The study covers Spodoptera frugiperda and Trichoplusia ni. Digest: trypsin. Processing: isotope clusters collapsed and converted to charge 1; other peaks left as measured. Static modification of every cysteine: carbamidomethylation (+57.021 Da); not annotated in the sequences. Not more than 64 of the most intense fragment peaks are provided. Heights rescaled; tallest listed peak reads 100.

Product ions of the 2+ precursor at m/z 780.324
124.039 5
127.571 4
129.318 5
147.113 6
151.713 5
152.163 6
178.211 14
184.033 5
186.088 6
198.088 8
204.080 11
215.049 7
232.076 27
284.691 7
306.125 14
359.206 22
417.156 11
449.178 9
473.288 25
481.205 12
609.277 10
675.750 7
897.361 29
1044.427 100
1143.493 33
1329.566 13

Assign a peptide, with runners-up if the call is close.
ACGQVFCQQCSSK (confidence 0.99)

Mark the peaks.
147.113 y1; 186.088 int. GQ; 204.080 a2; 232.076 b2; 417.156 b4; 449.178 y7^2; 481.205 y4; 609.277 y5; 897.361 y7; 1044.427 y8; 1143.493 y9